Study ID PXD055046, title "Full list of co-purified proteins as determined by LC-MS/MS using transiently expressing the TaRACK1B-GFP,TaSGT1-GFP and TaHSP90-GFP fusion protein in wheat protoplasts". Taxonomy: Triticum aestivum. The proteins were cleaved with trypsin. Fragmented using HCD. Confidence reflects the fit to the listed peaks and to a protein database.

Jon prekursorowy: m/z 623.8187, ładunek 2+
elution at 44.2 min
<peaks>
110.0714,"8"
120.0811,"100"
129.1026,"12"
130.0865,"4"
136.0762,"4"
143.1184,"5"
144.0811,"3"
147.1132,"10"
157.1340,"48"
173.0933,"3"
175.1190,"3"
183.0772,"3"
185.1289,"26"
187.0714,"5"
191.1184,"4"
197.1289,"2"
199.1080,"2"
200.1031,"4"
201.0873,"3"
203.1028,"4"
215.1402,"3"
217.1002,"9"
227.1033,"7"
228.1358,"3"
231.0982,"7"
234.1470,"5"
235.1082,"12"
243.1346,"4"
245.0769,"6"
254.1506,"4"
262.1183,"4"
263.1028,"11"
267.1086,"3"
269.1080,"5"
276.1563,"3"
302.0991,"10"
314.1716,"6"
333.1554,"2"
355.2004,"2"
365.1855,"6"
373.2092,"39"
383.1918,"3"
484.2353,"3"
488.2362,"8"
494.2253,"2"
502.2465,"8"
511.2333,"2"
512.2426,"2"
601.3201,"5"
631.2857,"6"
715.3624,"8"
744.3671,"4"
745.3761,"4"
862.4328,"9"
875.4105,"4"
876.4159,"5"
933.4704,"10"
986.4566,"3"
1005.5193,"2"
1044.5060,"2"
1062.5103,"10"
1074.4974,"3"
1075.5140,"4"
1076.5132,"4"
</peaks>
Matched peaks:
mz,ion
147.1132,y1 +K
276.1563,y2 +E
373.2092,y3 +P
488.2362,y4 +D
601.3201,y5 +L
715.3624,y6 +N
862.4328,y7 +F
933.4704,y8 +A
1062.5103,y9 +E
185.1289,b2 +AL
314.1716,b3 +E
129.1026,y1-H2O
130.0865,y1-NH3
355.2004,y3-H2O
1044.5060,y9-H2O
157.1340,a2
173.0933,internal EA-CO
183.0772,internal EA-H2O
199.1080,internal PE-CO
201.0873,internal EA
215.1402,internal LE-CO
227.1033,internal PE
228.1358,internal NL
243.1346,internal LE
262.1183,internal FN
333.1554,internal AFN
120.0811,imm(F)
Match: ALEAFNLDPEK
Estimated probability: 99%
Elemental formula: C56H87N13O19 | Precursor error: -1.0 ppm | Backbone bonds with an ion: 9 of 10 | Precursor neutral mass: 1245.623 Da
Likely co-fragmented peptide: FDEGLTEAQMIEHMSK/3 at m/z 622.62, with y2 234.1470, b2 263.1028, y3 365.1855, y4 502.2465, y5 631.2857, y6 744.3671, y7 875.4105